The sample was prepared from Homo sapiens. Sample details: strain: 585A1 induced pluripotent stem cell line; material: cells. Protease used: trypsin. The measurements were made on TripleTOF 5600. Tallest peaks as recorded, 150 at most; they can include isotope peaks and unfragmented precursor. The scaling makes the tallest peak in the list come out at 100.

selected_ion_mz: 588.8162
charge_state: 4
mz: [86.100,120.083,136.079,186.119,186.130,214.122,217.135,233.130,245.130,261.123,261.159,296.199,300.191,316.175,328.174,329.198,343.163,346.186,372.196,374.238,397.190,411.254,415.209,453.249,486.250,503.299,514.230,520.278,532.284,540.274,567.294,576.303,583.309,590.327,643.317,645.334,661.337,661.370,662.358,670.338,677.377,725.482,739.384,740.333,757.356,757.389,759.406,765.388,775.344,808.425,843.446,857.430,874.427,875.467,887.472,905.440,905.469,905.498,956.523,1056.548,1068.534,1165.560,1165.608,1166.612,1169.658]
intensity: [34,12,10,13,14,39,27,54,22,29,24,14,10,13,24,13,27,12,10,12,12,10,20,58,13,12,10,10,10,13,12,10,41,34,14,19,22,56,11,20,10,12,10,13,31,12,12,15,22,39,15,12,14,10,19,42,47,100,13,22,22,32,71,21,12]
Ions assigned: imm L/I at 86.10 | imm F at 120.08 | imm Y at 136.08 | b2 at 214.12 | y2 at 261.16 | b3 at 343.16 | y3 at 374.24 | y8(2+) at 453.25 | y4-NH3 at 486.25 | y10(2+) at 583.31 | b7-H2O at 757.36 | y7 at 808.43 | b8 at 874.43 | y8-H2O at 887.47 | y8 at 905.47 | b10-H2O at 1056.55 | y9 at 1068.53 | y10 at 1165.61 | y10 13C at 1166.61
Best hit: NVEPFTSVLSLPYPFASEINK
Certainty: probable
Modified residues: none
Chemical formula: C110H166N24O33
Precursor error: +13.1 ppm
Share of listed intensity explained: 38%
Cleavages seen: 9 of 20
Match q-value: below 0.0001
Source protein: Large ribosomal subunit protein uL1m (MRPL1, Q9BYD6)
Position in protein: 136-156
Protein's organism: Homo sapiens
Order not fixed by the main ion series: N1-V2, P4-V8, L9-L11, F15-E18, N20-K21